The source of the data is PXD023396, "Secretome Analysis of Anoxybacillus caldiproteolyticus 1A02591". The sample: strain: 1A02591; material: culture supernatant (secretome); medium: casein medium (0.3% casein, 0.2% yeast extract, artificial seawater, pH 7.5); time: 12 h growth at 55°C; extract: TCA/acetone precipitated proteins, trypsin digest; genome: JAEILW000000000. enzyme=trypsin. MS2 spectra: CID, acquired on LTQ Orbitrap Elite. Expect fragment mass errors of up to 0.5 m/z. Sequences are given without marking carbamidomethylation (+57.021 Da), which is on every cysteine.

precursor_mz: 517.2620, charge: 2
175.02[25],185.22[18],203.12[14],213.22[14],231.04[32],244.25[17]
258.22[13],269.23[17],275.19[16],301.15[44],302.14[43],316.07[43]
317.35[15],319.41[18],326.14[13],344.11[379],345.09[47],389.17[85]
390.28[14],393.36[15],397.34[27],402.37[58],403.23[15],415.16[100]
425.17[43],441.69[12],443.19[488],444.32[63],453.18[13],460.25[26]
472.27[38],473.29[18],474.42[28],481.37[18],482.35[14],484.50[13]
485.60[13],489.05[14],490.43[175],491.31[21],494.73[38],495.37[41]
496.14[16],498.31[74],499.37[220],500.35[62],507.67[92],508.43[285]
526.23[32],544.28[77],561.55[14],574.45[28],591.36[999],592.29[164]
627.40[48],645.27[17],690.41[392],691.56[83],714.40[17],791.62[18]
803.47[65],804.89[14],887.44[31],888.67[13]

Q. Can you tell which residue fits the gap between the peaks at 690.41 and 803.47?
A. For a gap of 113.06, the match is leucine or isoleucine (L/I), with residue mass 113.08.

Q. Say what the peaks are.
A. 389.17: y_3 +NQK; 490.43: y_4 +T; 591.36: y_5 +T; 690.41: y_6 +V; 803.47: y_7 +L; 402.37: y_7(2+); 231.04: b_2 +DD; 344.11: b_3 +L; 443.19: b_4 +V; 544.28: b_5 +T; 887.44: b_8 +TNQ; 472.27: y_4-H2O; 425.17: b_4-H2O; 526.23: b_5-H2O; 627.40: b_6-H2O; 316.07: a_3; 415.16: a_4; 508.43: precursor-H2O(2+); 390.28: y_3 iso1; 444.32: b_4 iso1; 491.31: y_4 iso1; 592.29: y_5 iso1; 691.56: y_6 iso1

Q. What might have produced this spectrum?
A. DDLVTTNQK
Confidence: high, 99%

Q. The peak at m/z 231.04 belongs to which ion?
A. The ion observed at m/z 231.04 is b_2. It represents the first 2 residues (DD), charge 1+.

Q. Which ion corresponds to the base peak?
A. The ion y_5 gives the peak at m/z 591.36; it corresponds to the last 5 residues (TTNQK), charge 1+.

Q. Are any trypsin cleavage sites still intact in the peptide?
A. Zero.